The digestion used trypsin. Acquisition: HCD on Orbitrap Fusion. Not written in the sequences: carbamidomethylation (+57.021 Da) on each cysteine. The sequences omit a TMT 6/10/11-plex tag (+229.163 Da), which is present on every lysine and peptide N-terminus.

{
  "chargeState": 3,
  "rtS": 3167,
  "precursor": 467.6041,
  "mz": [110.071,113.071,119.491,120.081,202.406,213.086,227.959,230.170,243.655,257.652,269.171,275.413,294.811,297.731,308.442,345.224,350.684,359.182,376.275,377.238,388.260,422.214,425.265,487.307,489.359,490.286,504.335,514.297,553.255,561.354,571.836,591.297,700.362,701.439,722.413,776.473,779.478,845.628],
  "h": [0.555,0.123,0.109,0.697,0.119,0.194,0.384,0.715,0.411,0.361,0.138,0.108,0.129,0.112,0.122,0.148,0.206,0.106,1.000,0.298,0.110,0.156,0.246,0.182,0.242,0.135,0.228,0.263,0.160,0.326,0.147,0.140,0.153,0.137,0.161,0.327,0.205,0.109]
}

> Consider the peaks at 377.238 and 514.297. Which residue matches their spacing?
Here the gap is 137.059, a match for histidine (H) with its residue mass of 137.059.

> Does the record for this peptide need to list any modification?
Nope.

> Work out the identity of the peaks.
376.275 (y1 +K), 489.359 (y2 +L), 701.439 (y4 +PD), 377.238 (b1 +F), 514.297 (b2 +H), 257.652 (b2++), 700.362 (b4 +AD), 350.684 (b4++), 213.086 (DP internal), 110.071 (imm H), 120.081 (imm F), 230.170 (tag ion)

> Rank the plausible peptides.
FHADPDLK
Match probability: 0.98

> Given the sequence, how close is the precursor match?
That is an error of +2.8 ppm, since the calculated m/z is 467.6028.

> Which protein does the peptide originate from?
Nuclear RNA export factor 1 (sbr, Q9U1H9), residues 223 to 230.

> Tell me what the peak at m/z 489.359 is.
The ion observed at m/z 489.359 is y2. It represents the last 2 residues (LK), charge 1+.